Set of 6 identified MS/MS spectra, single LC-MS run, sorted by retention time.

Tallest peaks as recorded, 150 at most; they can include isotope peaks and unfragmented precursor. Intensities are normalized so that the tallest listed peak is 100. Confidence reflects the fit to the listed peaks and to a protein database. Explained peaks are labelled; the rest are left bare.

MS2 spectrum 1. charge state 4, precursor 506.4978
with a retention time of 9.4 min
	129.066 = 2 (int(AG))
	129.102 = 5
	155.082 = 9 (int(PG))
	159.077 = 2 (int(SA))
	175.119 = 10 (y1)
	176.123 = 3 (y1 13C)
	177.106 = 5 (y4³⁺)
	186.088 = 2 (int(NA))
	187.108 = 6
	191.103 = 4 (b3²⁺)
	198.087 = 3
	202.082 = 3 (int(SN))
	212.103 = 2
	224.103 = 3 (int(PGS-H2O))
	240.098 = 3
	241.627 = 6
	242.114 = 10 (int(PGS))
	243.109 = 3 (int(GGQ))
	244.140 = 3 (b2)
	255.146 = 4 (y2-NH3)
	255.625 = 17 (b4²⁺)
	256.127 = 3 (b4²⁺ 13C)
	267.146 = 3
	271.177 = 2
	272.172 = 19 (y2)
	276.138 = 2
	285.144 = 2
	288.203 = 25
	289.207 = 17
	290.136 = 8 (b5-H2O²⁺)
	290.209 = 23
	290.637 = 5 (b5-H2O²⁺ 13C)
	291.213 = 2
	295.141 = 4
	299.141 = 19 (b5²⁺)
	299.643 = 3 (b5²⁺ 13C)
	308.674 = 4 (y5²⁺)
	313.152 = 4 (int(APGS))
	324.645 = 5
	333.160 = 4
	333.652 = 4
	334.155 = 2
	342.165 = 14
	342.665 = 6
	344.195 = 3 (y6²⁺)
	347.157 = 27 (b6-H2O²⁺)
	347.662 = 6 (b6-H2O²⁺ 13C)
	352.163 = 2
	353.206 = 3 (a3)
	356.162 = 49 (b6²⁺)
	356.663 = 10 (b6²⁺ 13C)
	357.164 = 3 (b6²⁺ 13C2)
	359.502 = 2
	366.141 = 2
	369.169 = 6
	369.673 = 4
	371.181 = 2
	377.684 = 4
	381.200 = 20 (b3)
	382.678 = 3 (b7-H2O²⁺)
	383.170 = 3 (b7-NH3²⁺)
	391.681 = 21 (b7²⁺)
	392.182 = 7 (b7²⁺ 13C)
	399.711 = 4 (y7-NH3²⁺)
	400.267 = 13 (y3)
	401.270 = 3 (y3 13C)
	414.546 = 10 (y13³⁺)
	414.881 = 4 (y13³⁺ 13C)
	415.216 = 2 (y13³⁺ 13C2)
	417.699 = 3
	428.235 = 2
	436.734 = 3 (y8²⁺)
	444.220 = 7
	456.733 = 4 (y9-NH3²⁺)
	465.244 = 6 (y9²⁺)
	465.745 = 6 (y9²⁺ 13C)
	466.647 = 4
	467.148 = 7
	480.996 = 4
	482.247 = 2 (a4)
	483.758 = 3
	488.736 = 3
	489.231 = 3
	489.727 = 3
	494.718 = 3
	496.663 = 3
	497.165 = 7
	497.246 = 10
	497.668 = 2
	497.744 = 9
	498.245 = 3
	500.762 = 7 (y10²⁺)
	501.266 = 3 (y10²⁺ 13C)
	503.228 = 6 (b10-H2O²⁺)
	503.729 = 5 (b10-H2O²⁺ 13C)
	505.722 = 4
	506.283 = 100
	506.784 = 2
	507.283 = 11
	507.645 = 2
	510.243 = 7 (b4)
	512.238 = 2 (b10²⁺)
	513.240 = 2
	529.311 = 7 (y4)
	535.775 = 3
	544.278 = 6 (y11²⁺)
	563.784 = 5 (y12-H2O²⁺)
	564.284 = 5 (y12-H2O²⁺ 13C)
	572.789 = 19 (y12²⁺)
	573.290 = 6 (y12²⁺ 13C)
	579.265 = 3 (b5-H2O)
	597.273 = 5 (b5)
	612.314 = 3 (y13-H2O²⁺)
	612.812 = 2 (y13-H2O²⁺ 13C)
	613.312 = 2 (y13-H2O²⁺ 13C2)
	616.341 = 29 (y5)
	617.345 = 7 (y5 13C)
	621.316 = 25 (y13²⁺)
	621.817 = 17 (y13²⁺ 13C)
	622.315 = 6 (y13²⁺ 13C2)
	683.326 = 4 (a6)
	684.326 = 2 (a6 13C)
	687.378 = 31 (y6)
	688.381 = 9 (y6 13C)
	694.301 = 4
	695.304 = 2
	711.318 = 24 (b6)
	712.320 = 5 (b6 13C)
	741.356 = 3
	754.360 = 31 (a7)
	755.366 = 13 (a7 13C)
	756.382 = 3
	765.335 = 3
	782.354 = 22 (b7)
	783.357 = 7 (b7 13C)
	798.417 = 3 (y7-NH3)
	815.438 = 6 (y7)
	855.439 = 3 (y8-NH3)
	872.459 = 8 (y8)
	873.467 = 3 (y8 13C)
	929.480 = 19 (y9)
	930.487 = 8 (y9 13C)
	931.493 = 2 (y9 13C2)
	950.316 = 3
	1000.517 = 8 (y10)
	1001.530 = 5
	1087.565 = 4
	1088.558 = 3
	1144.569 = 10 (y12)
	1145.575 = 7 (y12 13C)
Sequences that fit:
#1 RSHESNAPGSAGGQASEKPR, 99%
Molecular formula: C80H131N31O31
Mass error: -0.3 ppm
Source protein: Mitotic deacetylase-associated SANT domain protein (MIDEAS, Q6PJG2)
Position in protein: 987-1006

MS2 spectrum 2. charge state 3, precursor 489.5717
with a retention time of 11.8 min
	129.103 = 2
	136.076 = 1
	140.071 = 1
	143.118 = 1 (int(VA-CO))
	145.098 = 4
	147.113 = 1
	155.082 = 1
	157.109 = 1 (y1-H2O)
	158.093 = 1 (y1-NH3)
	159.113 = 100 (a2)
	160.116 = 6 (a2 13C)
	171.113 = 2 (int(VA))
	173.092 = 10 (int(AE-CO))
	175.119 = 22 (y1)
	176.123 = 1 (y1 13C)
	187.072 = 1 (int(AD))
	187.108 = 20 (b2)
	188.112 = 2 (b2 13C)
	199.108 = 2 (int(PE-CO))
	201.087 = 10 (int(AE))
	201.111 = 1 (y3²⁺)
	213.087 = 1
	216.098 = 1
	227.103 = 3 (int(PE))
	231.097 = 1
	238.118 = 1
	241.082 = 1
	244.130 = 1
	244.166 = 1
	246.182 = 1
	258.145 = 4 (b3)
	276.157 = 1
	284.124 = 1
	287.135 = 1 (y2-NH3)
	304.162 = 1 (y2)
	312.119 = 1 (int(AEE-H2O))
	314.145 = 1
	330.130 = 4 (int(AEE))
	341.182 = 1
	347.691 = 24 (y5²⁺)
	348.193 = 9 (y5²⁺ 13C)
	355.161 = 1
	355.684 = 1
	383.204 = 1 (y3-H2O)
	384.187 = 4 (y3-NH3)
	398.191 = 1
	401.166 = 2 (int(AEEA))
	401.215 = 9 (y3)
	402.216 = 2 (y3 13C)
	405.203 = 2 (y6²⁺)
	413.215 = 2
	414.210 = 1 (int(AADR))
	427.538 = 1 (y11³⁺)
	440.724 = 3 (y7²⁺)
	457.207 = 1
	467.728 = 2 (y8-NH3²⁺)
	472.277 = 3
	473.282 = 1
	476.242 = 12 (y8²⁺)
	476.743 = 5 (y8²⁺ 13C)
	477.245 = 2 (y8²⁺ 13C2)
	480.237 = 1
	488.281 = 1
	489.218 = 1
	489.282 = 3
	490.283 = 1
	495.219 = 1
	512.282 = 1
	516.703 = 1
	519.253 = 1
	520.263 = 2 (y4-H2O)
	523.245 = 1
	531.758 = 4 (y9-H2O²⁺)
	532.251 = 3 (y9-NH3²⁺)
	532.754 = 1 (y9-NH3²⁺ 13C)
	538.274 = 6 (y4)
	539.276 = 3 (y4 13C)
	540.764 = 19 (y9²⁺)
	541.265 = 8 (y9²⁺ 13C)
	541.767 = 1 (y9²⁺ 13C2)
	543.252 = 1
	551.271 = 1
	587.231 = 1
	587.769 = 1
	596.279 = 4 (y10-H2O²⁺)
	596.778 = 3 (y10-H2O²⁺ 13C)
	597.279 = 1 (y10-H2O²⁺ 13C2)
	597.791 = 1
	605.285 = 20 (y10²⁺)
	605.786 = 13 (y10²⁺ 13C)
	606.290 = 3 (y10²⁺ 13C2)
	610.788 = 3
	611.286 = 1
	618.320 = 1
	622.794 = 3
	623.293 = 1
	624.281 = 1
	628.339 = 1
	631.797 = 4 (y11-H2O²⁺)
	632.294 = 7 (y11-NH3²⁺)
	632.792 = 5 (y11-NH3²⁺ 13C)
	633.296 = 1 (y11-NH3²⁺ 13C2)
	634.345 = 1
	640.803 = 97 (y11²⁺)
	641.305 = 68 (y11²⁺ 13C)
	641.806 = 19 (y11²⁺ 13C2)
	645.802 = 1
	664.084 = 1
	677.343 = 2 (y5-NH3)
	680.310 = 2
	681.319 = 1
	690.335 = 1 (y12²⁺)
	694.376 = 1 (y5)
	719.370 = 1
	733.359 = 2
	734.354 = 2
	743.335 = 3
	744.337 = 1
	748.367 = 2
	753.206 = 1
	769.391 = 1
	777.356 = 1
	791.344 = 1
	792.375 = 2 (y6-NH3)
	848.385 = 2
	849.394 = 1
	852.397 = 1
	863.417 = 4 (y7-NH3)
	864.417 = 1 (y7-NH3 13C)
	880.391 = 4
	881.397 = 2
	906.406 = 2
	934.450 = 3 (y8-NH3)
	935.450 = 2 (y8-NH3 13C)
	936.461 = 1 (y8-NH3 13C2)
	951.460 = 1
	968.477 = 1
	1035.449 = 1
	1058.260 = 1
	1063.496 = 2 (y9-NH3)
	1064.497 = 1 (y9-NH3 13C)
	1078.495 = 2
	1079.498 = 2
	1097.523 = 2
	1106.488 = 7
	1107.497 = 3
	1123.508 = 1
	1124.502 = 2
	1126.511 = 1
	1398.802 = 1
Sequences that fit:
#1 SVAEEAADRHPER, 99%
Molecular formula: C59H95N21O23
Mass error: +1.6 ppm
Source protein: Coiled-coil domain-containing protein 124 (CCDC124, Q96CT7)
Position in protein: 155-167

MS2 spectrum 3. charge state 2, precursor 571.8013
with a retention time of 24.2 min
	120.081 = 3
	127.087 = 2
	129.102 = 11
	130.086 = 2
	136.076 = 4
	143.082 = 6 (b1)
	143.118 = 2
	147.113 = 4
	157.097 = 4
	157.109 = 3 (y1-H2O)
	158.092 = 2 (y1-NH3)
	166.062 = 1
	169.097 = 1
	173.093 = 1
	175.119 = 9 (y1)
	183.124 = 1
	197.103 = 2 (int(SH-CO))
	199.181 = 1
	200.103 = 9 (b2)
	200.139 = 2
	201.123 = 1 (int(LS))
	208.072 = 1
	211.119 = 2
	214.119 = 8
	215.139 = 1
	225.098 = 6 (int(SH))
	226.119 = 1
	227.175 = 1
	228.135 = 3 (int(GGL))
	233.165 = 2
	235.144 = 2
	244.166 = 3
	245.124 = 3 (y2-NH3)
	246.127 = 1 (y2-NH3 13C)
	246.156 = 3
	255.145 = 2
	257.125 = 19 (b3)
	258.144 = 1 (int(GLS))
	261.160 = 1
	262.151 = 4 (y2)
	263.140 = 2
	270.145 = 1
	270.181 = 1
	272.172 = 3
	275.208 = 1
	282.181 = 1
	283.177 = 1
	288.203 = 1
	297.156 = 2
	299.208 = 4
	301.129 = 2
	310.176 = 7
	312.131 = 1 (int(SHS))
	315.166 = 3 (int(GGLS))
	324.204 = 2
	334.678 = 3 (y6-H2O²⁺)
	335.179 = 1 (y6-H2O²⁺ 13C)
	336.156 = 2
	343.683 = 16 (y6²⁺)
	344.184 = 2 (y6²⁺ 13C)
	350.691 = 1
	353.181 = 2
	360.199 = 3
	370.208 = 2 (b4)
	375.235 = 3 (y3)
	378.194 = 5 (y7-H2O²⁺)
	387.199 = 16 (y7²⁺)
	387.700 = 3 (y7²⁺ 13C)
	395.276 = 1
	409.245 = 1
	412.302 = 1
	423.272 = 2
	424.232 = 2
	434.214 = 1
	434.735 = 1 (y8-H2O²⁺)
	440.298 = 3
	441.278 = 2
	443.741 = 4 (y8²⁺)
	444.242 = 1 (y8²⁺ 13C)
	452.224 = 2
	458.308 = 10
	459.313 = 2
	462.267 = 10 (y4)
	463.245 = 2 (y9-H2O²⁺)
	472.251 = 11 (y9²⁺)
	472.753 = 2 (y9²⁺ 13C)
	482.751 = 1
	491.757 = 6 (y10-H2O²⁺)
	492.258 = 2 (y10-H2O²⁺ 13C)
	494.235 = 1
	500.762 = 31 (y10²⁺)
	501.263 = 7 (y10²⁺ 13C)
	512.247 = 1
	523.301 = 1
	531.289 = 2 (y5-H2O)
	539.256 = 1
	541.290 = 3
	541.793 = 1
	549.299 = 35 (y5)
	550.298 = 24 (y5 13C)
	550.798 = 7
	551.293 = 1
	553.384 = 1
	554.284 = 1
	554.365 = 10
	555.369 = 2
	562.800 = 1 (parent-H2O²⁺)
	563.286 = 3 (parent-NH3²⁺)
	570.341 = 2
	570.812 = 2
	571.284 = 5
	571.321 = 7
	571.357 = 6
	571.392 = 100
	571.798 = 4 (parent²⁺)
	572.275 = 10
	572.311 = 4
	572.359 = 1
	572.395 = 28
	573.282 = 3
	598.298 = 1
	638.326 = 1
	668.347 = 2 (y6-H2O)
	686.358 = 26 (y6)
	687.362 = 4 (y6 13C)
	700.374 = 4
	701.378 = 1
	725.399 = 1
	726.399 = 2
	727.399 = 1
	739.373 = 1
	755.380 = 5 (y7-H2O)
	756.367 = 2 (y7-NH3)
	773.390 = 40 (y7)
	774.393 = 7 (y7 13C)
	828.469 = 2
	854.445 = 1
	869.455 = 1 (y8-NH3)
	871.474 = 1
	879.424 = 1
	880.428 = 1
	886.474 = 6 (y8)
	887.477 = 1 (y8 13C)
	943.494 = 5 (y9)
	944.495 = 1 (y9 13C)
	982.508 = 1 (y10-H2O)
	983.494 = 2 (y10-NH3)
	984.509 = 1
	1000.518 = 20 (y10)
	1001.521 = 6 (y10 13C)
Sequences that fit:
#1 (carb)-VGGLSHSSISR, 99%
Molecular formula: C46H79N17O17
Mass error: +3.6 ppm

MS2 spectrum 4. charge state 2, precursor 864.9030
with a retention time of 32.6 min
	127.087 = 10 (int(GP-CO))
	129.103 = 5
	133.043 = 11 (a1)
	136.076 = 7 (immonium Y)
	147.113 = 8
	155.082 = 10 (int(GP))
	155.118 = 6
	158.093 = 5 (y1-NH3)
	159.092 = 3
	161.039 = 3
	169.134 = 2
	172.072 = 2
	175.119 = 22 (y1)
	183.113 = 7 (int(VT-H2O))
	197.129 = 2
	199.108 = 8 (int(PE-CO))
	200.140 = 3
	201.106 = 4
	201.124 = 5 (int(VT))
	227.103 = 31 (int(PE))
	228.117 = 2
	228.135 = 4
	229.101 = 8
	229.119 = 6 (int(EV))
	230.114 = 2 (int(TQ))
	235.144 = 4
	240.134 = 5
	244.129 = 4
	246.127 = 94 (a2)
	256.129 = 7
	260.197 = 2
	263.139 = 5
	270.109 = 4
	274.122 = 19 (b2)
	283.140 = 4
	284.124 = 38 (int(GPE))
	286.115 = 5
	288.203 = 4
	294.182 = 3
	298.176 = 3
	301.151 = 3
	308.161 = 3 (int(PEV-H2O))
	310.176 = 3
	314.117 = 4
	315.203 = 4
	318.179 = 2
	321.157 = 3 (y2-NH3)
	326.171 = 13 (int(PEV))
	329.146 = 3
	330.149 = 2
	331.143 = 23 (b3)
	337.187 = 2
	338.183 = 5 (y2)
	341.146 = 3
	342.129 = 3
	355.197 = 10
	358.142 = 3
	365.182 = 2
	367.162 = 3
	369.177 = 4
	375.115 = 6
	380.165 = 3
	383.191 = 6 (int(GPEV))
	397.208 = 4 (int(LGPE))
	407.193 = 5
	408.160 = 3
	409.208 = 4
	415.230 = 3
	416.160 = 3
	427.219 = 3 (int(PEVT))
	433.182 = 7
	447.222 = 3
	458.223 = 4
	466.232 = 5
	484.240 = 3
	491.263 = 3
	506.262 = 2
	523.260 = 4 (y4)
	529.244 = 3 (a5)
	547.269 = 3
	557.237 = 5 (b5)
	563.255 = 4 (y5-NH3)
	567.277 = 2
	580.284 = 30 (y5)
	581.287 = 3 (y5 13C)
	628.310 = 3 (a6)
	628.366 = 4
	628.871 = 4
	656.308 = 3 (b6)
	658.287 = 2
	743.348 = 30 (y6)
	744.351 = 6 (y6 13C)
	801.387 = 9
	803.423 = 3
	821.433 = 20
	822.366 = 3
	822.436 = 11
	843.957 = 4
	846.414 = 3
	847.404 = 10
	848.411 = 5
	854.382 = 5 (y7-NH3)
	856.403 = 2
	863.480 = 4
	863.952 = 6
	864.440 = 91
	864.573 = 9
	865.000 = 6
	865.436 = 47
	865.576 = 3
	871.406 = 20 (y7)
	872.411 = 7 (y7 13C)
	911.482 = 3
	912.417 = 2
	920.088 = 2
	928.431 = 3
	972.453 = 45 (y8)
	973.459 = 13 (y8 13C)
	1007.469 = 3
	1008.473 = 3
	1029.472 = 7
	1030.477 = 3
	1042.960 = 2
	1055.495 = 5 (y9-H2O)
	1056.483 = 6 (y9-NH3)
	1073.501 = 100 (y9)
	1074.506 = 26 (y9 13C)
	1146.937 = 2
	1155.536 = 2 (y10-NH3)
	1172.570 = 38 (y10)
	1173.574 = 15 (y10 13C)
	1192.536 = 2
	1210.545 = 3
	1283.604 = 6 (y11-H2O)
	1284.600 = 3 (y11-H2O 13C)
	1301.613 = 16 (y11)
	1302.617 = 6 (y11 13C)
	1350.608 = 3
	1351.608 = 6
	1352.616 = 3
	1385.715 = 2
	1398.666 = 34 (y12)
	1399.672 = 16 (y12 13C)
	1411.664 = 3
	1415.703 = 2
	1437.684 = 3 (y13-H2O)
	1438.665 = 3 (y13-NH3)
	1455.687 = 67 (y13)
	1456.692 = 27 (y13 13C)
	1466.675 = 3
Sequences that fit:
#1 C(cam)LGPEVTTQYGGQYR, 99%
Molecular formula: C74H113N21O25S
Mass error: -1.3 ppm
Source protein: Acylamino-acid-releasing enzyme (APEH, P13798)
Position in protein: 30-44

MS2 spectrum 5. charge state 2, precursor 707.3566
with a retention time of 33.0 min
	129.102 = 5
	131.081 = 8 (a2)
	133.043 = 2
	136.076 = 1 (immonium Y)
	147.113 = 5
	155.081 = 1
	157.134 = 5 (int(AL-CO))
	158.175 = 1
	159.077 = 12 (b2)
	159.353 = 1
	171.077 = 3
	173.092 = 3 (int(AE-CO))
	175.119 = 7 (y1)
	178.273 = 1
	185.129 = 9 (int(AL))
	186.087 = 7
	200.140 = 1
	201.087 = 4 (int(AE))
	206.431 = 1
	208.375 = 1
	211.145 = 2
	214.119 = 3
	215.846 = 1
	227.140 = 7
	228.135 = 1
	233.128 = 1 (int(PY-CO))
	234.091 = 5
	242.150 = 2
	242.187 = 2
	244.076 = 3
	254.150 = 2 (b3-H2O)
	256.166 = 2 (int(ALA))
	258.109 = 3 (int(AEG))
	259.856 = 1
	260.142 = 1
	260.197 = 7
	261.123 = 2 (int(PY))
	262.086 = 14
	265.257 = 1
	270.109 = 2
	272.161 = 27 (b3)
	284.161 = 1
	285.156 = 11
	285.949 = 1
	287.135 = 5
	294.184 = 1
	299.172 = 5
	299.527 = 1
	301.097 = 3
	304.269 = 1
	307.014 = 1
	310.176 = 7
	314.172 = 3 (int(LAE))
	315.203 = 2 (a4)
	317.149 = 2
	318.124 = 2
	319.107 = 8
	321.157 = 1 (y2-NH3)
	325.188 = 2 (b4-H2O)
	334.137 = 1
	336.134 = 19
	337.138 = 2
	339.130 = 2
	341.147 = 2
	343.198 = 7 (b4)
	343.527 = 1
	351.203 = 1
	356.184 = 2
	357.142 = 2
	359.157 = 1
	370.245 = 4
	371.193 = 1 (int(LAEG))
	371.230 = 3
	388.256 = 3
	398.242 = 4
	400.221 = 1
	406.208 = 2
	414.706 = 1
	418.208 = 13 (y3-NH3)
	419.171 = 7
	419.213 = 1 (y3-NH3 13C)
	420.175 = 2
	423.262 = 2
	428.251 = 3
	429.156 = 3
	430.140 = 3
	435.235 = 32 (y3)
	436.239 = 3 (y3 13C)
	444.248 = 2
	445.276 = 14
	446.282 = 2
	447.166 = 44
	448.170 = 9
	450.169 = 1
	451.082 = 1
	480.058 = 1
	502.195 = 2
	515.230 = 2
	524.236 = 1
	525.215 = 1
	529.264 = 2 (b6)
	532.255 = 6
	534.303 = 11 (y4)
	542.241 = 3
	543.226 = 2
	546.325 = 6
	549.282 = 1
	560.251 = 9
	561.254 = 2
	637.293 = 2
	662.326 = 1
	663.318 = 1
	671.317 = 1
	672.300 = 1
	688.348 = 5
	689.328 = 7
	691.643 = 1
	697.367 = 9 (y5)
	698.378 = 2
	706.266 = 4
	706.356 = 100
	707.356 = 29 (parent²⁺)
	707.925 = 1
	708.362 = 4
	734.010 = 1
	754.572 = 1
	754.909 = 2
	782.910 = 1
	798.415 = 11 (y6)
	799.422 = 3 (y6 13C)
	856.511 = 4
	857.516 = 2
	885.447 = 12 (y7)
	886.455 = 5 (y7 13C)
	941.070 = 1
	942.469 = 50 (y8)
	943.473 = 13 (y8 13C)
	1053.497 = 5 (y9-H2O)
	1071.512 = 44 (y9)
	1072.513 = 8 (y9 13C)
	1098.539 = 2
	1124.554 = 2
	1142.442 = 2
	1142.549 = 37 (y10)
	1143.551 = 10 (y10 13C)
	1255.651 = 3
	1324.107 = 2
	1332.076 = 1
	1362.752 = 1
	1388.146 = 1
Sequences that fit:
#1 SALAEGSTYVPYR, 99%
Molecular formula: C63H96N16O21
Mass error: +3.6 ppm
Source protein: Kinesin-1 heavy chain (KIF5B, P33176)
Position in protein: 266-278

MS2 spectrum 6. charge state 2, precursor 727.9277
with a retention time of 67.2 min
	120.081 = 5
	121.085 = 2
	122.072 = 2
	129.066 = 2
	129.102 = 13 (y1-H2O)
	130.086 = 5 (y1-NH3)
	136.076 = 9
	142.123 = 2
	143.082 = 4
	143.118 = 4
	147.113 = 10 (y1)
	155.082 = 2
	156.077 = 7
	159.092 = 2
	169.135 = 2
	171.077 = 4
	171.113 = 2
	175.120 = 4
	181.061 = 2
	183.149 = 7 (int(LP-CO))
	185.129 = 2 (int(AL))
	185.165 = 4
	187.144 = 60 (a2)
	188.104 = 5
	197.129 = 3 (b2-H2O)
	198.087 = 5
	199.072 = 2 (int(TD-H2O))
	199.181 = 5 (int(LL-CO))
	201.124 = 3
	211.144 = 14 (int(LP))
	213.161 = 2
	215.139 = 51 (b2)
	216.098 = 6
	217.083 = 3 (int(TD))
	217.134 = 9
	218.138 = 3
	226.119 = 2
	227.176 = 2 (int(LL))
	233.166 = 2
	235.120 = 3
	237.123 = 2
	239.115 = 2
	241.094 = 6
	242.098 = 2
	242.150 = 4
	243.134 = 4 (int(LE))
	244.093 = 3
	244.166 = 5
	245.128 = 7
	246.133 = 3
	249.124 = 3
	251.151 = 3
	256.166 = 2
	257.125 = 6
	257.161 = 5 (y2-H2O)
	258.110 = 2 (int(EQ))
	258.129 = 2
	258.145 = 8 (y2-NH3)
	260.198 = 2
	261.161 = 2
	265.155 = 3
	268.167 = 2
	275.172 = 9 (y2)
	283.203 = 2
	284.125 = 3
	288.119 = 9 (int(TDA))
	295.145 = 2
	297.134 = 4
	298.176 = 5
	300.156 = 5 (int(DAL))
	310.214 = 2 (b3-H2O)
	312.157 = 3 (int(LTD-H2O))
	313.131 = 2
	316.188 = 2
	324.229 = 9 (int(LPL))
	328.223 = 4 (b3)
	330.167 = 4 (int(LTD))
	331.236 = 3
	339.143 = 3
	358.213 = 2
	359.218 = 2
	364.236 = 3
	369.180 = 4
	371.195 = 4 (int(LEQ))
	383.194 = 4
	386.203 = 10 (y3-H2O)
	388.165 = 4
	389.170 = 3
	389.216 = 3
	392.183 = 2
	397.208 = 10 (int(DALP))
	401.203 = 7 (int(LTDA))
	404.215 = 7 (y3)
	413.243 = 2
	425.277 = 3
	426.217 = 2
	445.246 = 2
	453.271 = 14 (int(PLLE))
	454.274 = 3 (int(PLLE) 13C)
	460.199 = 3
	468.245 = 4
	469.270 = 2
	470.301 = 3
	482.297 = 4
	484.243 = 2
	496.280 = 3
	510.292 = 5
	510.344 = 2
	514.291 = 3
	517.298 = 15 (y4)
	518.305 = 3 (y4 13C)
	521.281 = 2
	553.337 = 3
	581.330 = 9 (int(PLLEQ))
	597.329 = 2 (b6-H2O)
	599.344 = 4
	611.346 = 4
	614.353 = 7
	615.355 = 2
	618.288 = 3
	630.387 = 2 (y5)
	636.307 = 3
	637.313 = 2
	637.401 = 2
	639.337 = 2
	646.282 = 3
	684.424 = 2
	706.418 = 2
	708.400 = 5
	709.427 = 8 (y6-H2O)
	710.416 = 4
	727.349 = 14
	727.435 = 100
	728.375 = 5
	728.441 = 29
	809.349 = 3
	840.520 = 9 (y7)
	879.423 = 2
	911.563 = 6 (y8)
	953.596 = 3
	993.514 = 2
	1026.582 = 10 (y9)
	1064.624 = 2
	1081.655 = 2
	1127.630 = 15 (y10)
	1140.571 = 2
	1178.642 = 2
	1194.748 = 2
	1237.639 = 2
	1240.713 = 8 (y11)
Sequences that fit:
#1 TLLTDALPLLEQK, 99%
Molecular formula: C66H115N15O21
Mass error: +1.1 ppm
Source protein: Nuclear pore complex protein Nup85 (NUP85, Q9BW27)
Position in protein: 576-588

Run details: The analysed material came from Homo sapiens. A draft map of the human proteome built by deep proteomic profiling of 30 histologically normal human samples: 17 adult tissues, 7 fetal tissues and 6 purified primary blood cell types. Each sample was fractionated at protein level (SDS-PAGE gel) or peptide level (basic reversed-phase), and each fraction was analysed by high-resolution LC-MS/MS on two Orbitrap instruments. The sample: clinical group: histologically normal; time: adult; material: monocytes; extract: basic reversed-phase peptide fractionation; method: basic reversed-phase fractionation, LTQ Orbitrap Elite; fraction: 02. Peptide fragmentation: HCD.